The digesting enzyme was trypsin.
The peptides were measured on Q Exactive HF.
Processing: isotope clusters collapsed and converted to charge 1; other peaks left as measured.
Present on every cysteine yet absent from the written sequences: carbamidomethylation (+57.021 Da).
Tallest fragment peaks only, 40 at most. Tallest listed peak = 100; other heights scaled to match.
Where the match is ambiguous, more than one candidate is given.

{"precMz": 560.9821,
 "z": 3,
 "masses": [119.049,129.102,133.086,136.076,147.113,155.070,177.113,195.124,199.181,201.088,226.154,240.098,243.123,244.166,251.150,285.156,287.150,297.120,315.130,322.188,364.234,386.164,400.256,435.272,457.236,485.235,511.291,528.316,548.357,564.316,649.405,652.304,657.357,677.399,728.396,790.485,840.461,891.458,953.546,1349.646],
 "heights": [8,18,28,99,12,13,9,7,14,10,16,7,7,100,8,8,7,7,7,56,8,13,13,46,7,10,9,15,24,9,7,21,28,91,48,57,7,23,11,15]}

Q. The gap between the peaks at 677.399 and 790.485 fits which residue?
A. Between the peaks lies a gap of 113.086, matching leucine or isoleucine (L/I), for which the residue mass is 113.084.

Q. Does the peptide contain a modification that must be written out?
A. The answer is no.

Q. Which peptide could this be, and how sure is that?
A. ALHIIELYAEQGVPK
P(correct): 99%

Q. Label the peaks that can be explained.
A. y1-H2O = 129.102 | imm(Y) = 136.076 | y1 = 147.113 | int. AE = 201.088 | y2-H2O = 226.154 | y2 = 244.166 | int. LH = 251.150 | int. QGV = 285.156 | int. EQG-H2O = 297.120 | int. EQG = 315.130 | b3 = 322.188 | int. LHI = 364.234 | int. AEQG = 386.164 | y4 = 400.256 | b4 = 435.272 | y5-NH3 = 511.291 | y5 = 528.316 | b5 = 548.357 | a6 = 649.405 | y6 = 657.357 | b6 = 677.399 | y7 = 728.396 | b7 = 790.485 | y8 = 891.458 | b8 = 953.546

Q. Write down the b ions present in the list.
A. b3, b4, b5, b6, b7 and b8.

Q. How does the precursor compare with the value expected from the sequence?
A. By calculation the m/z is 560.9822, which means an error of -0.1 ppm.

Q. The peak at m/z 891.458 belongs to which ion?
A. m/z 891.458 = y8; the last 8 residues (YAEQGVPK), charge 1+.

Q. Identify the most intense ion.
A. m/z 244.166 represents y2, namely the last 2 residues (PK), charge 1+.